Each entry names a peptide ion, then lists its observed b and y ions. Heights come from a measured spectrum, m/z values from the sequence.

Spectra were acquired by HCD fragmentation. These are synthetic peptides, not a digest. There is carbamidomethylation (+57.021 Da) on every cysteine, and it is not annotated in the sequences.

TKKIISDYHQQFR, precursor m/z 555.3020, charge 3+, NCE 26
```
175.119(5) = y1
230.150(30) = b2
358.185(10) = y5++
439.717(65) = y6++
450.246(5) = y3
471.329(5) = b4
540.747(15) = y8++
543.801(10) = b9++
578.305(20) = y4
597.289(35) = y9++
653.831(45) = y10++
715.363(5) = y5
717.878(100) = y11++
786.472(20) = b7
1080.486(5) = y8
```

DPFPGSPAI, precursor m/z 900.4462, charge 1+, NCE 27
```
213.087(5) = b2
300.192(27) = y3
360.155(16) = b3
387.224(6) = y4
457.208(4) = b4
514.230(4) = b5
541.298(100) = y6
601.262(31) = b6
688.366(16) = y7
769.352(5) = b8
785.419(2) = y8
```

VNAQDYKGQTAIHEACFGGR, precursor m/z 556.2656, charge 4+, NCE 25
```
214.119(24) = b2
285.156(10) = b3
289.162(2) = y3
436.230(2) = y4
467.203(7) = y8++
511.253(3) = y14+++
519.255(2) = b14+++
523.745(2) = y9++
528.241(2) = b5
559.264(3) = y10++
565.607(17) = y15+++
596.261(3) = y5
603.949(28) = y16+++
609.788(5) = y11++
646.636(21) = y17+++
664.307(3) = b18+++
667.298(6) = y6
670.315(100) = y18+++
702.328(14) = y13++
708.329(73) = y19+++
766.375(3) = y14++
796.341(5) = y7
847.907(2) = y15++
905.420(3) = y16++
933.400(3) = y8
```

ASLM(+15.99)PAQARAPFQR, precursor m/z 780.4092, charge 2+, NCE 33
```
159.076(12) = b2
175.119(100) = y1
272.160(54) = b3
419.196(25) = b4
450.246(12) = y3
547.299(40) = y4
571.315(72) = y10++
618.336(37) = y5
845.474(14) = y7
1044.570(11) = y9
1141.623(16) = y10
1385.699(21) = b13
```

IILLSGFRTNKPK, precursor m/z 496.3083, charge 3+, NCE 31
```
147.113(1) = y1
227.175(19) = b2
244.166(13) = y2
340.259(2) = b3
474.275(2) = y8++
517.791(11) = y9++
558.332(1) = b10++
574.333(21) = y10++
622.380(9) = b11++
630.875(100) = y11++
687.417(18) = y12++
1034.574(3) = y9
```

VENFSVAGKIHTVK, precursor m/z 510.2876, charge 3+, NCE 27
```
147.113(3) = y1
229.118(22) = b2
246.181(2) = y2
343.161(3) = b3
347.229(3) = y3
391.748(2) = y7++
427.266(4) = y8++
476.801(3) = y9++
484.288(3) = y4
520.317(15) = y10++
593.851(16) = y11++
597.372(3) = y5
650.872(100) = y12++
715.394(70) = y13++
782.488(8) = y7
853.525(12) = y8
952.594(4) = y9
1039.626(7) = y10
```

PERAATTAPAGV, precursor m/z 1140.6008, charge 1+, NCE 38
```
175.108(8) = y2
227.103(52) = b2
246.145(10) = y3
343.198(100) = y4
383.204(98) = b3
414.235(20) = y5
454.241(27) = b4
525.278(18) = b5
626.326(10) = b6
727.373(22) = b7
798.410(27) = b8
914.505(52) = y10
966.500(8) = b10
1023.522(18) = b11
1043.548(5) = y11
```

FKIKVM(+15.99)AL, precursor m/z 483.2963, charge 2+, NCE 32
```
132.102(27) = y1
203.139(25) = y2
276.171(58) = b2
350.174(31) = y3
382.230(8) = b6++
389.255(21) = b3
409.762(39) = y7++
417.749(15) = b7++
449.243(19) = y4
517.350(4) = b4
577.338(41) = y5
616.418(7) = b5
690.422(100) = y6
763.453(6) = b6
818.517(16) = y7
834.491(6) = b7
```

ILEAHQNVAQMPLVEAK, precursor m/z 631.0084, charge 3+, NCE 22
```
147.113(12) = y1
218.150(8) = y2
227.175(28) = b2
328.703(24) = y6++
347.193(8) = y3
394.223(12) = y7++
403.711(12) = b7++
453.246(40) = b8++
458.252(8) = y8++
488.764(28) = b9++
552.793(80) = b10++
618.314(16) = b11++
656.398(100) = y6
768.404(8) = y14++
787.438(40) = y7
806.416(12) = b7
832.925(52) = y15++
889.467(24) = y16++
905.484(16) = b8
915.497(44) = y8
976.521(20) = b9
986.534(28) = y9
1104.580(20) = b10
1235.620(12) = b11
```

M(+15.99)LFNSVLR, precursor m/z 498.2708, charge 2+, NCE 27
```
175.119(11) = y1
261.127(29) = b2
288.203(11) = y2
368.211(3) = y6++
387.271(6) = y3
408.195(20) = b3
474.303(19) = y4
522.238(2) = b4
588.346(49) = y5
609.270(1) = b5
735.415(100) = y6
848.499(12) = y7
```

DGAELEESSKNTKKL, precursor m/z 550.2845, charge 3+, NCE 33
```
132.102(8) = y1
173.056(78) = b2
244.093(33) = b3
260.197(42) = y2
366.242(2) = y6++
373.135(19) = b4
388.292(5) = y3
409.758(3) = y7++
453.274(12) = y8++
486.219(4) = b5
489.340(4) = y4
517.796(27) = y9++
582.317(63) = y10++
603.382(7) = y5
638.859(100) = y11++
703.380(61) = y12++
731.477(3) = y6
738.899(35) = y13++
759.376(9) = b14++
767.410(25) = y14++
818.509(4) = y7
905.541(7) = y8
1034.584(7) = y9
1163.627(3) = y10
```